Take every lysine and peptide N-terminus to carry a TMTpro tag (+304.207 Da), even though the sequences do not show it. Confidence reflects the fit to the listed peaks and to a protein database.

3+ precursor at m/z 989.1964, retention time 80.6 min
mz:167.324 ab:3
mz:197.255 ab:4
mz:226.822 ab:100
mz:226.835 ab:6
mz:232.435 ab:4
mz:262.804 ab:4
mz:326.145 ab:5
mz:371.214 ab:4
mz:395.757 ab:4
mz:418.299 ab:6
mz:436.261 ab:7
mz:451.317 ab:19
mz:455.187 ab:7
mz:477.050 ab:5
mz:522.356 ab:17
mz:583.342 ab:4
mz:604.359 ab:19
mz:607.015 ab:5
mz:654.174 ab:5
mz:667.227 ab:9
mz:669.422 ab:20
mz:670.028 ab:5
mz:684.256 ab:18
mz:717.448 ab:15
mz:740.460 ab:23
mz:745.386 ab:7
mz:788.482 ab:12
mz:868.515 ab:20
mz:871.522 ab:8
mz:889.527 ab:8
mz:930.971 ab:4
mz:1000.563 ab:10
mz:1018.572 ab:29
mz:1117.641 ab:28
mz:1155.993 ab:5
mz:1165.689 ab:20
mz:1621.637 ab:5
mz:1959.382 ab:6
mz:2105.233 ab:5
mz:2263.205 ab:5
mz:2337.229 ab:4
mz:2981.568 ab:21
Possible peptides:
* IADLATEVPNNENDPTVQAFAK | very high
Theoretical neutral mass: 2964.5690 Da; Error: -0.5 ppm; Share of listed intensity explained: 56%; Bond coverage: 13 of 21; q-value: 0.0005; From protein: Cell wall surface anchor family protein (Bd2734, Q6MJN8); Organism: Bdellovibrio bacteriovorus; Measured neutral mass: 2964.567 Da; Order not shown by the fragments: A2-D3, P9-D14, P15-V17
Marked peaks: 451.317 [y1], 522.356 [y2], 669.422 [y3], 740.460 [y4], 868.515 [y5], 1165.689 [y8], 583.342 [y8 2+], 418.299 [b1], 604.359 [b3], 717.448 [b4], 788.482 [b5], 889.527 [b6], 1018.572 [b7], 1117.641 [b8], 871.522 [b6-H2O], 1000.563 [b7-H2O], 326.145 [int(PNN)], 455.187 [int(PNNE)], 684.256 [int(PNNEND)]

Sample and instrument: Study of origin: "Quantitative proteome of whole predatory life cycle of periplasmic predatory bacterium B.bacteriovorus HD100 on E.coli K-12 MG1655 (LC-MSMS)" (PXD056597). The sample was sourced from Bdellovibrio bacteriovorus HD100. Conditions of this sample: strain: HD100 and K-12 MG1655; material: cell pellet; genotype: wild type; medium: Ca/HEPES buffer. Proteolysis was carried out with trypsin. Measured on Orbitrap Fusion Lumos.